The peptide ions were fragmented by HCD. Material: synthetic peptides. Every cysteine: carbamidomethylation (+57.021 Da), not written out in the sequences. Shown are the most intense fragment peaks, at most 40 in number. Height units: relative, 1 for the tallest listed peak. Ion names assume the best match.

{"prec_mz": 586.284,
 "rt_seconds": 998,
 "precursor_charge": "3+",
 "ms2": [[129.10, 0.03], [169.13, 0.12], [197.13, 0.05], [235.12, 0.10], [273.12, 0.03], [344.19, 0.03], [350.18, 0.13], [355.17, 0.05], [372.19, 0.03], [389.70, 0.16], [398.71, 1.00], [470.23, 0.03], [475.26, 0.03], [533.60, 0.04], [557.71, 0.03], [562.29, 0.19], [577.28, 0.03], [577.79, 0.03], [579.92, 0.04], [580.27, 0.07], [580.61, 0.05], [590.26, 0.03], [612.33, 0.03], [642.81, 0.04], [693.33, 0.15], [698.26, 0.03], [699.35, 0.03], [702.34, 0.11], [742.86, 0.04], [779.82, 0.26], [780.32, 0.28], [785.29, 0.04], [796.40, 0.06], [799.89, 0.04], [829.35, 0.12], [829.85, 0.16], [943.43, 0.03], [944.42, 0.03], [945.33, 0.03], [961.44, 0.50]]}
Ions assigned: 475.26 -> y4, 562.29 -> y5, 699.35 -> y6, 350.18 -> y6^2+, 796.40 -> y7, 398.71 -> y7^2+, 642.81 -> y11^2+, 693.33 -> y12^2+, 742.86 -> y13^2+, 799.89 -> y14^2+, 533.60 -> y14^3+, 273.12 -> b3, 372.19 -> b4, 961.44 -> b9, 389.70 -> y7-H2O^2+, 943.43 -> b9-H2O, 344.19 -> a4, 580.61 -> precursor-NH3^3+, 235.12 -> int PH
Proposed sequence: ASNVTNKMDPHSVNSR, high, 99%
Theoretical neutral mass: 1755.8322 Da | Matched intensity: 62% | Order not fixed by the main ion series: A1-S2, N6-D9, V13-R16